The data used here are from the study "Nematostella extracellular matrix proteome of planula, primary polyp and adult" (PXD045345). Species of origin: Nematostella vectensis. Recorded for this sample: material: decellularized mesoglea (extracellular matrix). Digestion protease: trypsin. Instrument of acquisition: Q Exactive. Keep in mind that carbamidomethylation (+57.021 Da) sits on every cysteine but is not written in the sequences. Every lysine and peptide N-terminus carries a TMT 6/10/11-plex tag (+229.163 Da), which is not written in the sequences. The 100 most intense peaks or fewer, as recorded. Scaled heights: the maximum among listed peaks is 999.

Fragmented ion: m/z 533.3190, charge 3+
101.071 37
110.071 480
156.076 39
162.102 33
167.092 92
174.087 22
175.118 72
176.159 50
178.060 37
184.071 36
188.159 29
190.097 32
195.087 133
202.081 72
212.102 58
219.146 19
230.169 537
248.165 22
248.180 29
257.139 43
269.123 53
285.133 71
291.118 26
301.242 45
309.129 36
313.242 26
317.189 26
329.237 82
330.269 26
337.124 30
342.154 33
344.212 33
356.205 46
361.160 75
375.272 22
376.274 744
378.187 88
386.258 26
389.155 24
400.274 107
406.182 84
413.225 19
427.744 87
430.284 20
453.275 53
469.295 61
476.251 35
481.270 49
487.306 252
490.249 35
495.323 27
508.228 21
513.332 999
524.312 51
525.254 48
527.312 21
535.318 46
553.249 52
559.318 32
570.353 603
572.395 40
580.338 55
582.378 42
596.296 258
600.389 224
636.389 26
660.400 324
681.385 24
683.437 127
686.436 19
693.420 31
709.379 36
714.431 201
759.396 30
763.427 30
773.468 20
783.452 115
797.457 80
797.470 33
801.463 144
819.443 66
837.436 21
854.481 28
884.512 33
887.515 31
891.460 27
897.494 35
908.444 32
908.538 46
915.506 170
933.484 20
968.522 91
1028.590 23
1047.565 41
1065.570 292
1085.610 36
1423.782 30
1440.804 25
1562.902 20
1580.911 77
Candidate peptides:
1. VASLNSNLGHK (very strong)
PTMs: only the fixed ones
Theoretical neutral mass: 1596.9353 Da
Precursor error: -0.1 ppm
Cleavages seen: 10 of 10
From protein: Uncharacterized protein (NEMVEDRAFT_v1g100451, A7S119)
Residues: 201-211
Taxon: Nematostella vectensis
Observed mass: 1596.935 Da
Order not fixed by the main ion series: none
Marked peaks: 376.274 y1 +K | 513.332 y2 +H | 570.353 y3 +G | 683.437 y4 +L | 884.512 y6 +SN | 329.237 b1 +V | 400.274 b2 +A | 487.306 b3 +S | 600.389 b4 +L | 714.431 b5 +N | 801.463 b6 +S | 915.506 b7 +N | 1028.590 b8 +L | 1085.610 b9 +G | 495.323 y2-H2O | 469.295 b3-H2O | 582.378 b4-H2O | 783.452 b6-H2O | 897.494 b7-H2O | 301.242 a1 | 572.395 a4 | 686.436 a5 | 773.468 a6 | 887.515 a7 | 527.312 precursor-H2O(3+) | 167.092 internal-GH-CO | 174.087 internal-NS-CO | 184.071 internal-NS-H2O | 195.087 internal-GH | 202.081 internal-NS | 110.071 Imm-H | 230.169 tag ion